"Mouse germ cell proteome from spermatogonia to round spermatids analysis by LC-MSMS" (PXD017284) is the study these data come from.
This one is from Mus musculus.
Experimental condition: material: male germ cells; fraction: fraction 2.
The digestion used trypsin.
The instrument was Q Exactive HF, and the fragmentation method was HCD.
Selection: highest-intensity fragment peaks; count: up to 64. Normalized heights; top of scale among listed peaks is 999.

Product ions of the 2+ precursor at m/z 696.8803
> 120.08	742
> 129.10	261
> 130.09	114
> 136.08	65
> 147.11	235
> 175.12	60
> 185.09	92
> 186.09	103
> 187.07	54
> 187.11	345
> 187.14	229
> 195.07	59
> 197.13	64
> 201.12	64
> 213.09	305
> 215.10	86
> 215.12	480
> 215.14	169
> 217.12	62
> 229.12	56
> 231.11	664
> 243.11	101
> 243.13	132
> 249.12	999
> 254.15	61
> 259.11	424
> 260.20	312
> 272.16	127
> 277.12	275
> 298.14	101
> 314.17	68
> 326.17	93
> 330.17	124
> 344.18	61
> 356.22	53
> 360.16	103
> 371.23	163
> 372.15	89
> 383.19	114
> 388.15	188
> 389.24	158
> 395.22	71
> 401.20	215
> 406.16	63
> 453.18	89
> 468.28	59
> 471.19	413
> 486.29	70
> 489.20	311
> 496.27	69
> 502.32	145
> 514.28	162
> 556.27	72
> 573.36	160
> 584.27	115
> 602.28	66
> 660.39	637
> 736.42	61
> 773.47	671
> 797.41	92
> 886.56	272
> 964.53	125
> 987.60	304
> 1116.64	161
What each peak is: 147.11 [y(1)]; 260.20 [y(2)]; 389.24 [y(3)]; 502.32 [y(4)]; 573.36 [y(5)]; 660.39 [y(6)]; 773.47 [y(7)]; 886.56 [y(8)]; 987.60 [y(9)]; 1116.64 [y(10)]; 277.12 [b(2)]; 406.16 [b(3)]; 129.10 [y(1)-H2O]; 130.09 [y(1)-NH3]; 371.23 [y(3)-H2O]; 259.11 [b(2)-H2O]; 388.15 [b(3)-H2O]; 489.20 [b(4)-H2O]; 602.28 [b(5)-H2O]; 249.12 [a(2)]; 187.14 [TL-CO internal]; 197.13 [TL-H2O internal]; 201.12 [LS internal]; 215.14 [TL internal]; 243.13 [LE internal]; 254.15 [LSA-H2O internal]; 272.16 [LSA internal]; 314.17 [ALE internal]; 326.17 [ETL-H2O internal]; 344.18 [ETL internal]; 356.22 [LEL internal]; 401.20 [SALE internal]; 120.08 [Imm-F]
Proposed peptide: EFETLLSALELK (confidence 99%)
Mods: none; Elemental formula: C64H105N13O21; Mass error: -6.3 ppm; Cleavages seen: 10 of 11; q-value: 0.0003; Source protein: LEK1 (Cenpf, Q155P7); Protein positions: 587-598; Neutral mass: 1391.746 Da; Stretches of unproven order: E1-F2